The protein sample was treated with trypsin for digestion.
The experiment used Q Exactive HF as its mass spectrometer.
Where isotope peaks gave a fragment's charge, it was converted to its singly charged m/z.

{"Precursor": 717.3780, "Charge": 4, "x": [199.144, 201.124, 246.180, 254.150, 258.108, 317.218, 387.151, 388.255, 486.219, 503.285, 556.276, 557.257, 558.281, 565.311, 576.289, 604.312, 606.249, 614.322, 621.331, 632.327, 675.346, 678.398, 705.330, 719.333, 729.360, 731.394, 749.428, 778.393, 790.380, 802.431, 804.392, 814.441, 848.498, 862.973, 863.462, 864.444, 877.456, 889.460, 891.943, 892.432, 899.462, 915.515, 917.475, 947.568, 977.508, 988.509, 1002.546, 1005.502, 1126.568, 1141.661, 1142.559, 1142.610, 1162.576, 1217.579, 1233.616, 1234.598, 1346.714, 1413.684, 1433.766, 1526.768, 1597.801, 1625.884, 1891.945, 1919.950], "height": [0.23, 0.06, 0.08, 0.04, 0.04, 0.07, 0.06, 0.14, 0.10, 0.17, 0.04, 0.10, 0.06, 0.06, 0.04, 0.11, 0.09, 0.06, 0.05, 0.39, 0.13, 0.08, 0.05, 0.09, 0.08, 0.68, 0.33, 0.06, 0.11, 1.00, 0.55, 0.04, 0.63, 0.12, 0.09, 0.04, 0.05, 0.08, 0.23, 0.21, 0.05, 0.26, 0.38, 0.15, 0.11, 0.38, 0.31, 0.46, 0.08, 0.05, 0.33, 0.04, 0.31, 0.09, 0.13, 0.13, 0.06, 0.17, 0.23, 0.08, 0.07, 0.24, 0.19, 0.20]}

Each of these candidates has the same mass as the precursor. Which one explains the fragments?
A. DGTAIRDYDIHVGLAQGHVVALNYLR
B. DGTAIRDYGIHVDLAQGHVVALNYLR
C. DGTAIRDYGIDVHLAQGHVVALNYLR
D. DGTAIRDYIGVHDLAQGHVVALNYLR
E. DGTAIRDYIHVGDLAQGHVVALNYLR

Answer: E

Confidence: almost certain
Identified fragments: 565.311: y4, 678.398: y5, 749.428: y6, 848.498: y7, 947.568: y8, 1141.661: y10, 1625.884: y15, 862.973: y16(2+), 621.331: y17(3+), 614.322: b6, 729.360: b7, 892.432: b8, 1005.502: b9, 1142.559: b10, 1413.684: b13, 1526.768: b14, 1597.801: b15, 891.943: b17(2+), 1919.950: b18, 1346.714: b25(2+), 1142.610: b22-18(2+), 977.508: a9, 1891.945: a18